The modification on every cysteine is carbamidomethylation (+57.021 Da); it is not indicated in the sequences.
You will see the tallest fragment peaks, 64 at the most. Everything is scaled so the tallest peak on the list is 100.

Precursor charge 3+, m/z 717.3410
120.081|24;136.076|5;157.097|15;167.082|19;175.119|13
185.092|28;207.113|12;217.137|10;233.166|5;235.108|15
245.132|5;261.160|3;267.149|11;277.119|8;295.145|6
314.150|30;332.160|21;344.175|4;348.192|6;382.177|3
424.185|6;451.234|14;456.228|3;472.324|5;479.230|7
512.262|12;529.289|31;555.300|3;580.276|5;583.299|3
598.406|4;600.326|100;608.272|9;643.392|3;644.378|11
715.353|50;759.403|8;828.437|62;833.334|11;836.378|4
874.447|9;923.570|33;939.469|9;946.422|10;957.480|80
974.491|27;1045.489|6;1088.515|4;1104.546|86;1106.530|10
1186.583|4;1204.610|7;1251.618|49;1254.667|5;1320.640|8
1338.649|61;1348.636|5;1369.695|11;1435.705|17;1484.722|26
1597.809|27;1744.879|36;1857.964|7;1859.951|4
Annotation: 175.12 y1, 472.32 y4, 644.38 y6, 759.40 y7, 974.49 y9, 1204.61 y11, 245.13 b2, 833.33 b8, 946.42 b9, 1045.49 b10, 1088.52 y10-NH3, 1186.58 y11-H2O, 217.14 a2
Top candidate: MLMDPMGGIVMTNDGN[Deamidated]AILR
Conf.: 85%
Also possible: none
Chemical formula: C89H152N24O29S4; Bond coverage: 9 of 19; Neutral mass: 2149.001 Da

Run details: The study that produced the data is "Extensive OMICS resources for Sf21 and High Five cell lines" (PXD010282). The study covers Spodoptera frugiperda and Trichoplusia ni. Peptides were generated by digestion with trypsin. Fragments with a clear isotope pattern were recalculated as singly charged ions.